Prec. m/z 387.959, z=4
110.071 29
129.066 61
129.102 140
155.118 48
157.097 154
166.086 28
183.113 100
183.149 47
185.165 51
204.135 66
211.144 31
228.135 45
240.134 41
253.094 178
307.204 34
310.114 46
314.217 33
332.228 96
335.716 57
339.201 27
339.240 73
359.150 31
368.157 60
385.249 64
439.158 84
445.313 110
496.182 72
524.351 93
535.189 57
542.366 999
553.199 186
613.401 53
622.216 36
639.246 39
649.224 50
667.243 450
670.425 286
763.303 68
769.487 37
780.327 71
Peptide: DHGEGGNIVGAPLKGK
Assignment confidence: 99%
PTMs: none; Elemental formula: C66H109N21O22; Monoisotopic mass: 1547.8056 Da; Explained intensity: 87%; Bonds covered: 13 of 15; Measured neutral mass: 1547.807 Da
Fragment annotation: imm(H) 110.071 | internal GA 129.066 | y(1)-18 129.102 | internal VG 157.097 | internal PL-28 183.149 | y(2) 204.135 | internal PL 211.144 | internal NI 228.135 | b(2) 253.094 | y(6)(2+) 307.204 | b(3) 310.114 | y(3)-18 314.217 | y(3) 332.228 | y(7)(2+) 335.716 | internal GAPL 339.201 | internal PLK 339.240 | y(8)(2+) 385.249 | b(4) 439.158 | y(4) 445.313 | b(5) 496.182 | b(6)-18 535.189 | y(5) 542.366 | b(6) 553.199 | y(6) 613.401 | a(7) 639.246 | b(7) 667.243 | y(7) 670.425 | b(8)-17 763.303 | y(8) 769.487 | b(8) 780.327

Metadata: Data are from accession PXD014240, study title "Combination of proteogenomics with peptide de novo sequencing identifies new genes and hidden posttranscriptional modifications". Sample: Sordaria macrospora. Sample conditions: strain: R19027 (wild type); genotype: wild type; genome: PRJNA391581; material: mycelium; time: 7 days; medium: BMM liquid medium; method: trypsin digestion, pH 8. The digestion used trypsin.